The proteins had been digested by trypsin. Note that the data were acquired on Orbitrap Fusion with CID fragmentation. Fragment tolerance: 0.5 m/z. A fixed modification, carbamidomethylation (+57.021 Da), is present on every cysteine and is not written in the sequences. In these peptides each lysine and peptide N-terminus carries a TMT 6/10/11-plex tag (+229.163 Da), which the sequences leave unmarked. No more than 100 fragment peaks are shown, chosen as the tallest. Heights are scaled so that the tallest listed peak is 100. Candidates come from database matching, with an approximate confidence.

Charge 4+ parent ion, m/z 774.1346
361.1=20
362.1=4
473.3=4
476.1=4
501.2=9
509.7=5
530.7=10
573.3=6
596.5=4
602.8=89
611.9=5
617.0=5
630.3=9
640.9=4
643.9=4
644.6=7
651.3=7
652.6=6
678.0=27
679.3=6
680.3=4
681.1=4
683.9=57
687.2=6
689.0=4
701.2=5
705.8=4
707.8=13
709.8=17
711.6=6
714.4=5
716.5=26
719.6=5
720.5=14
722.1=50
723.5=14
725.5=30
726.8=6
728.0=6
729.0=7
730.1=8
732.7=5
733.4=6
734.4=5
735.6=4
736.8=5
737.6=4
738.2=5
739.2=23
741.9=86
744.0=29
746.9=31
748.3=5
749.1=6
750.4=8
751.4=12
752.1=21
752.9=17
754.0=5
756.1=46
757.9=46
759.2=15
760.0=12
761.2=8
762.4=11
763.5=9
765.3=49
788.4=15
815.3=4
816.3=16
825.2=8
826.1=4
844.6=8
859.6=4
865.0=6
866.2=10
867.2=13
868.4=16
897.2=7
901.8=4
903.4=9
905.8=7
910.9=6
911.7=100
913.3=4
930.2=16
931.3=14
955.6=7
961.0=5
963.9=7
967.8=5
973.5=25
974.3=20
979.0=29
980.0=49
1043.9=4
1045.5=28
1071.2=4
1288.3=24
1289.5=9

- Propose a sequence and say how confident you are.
  #1 AAEEQGDDQDSEKSKPAGSDGER	99%

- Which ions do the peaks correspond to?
  361.1 y3; 362.1 y3 isotope; 476.1 y4; 501.2 b3; 530.7 y11^3; 602.8 y13^3; 630.3 b4; 683.9 y15^3; 722.1 y16^3; 744.0 b12-H2O^2; 788.4 y8; 815.3 b6; 903.4 y13^2; 911.7 b20^3; 930.2 b7; 961.0 y14^2; 1045.5 b8

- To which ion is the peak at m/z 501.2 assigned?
  What appears at m/z 501.2 is b3, namely the first 3 residues (AAE), charge 1+.

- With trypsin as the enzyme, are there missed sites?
  No cut occurred after K13, so the count is 1.

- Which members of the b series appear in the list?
  b3, b4, b6, b7, b8 and b20.

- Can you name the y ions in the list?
  y3, y4, y8, y11, y13, y14, y15 and y16.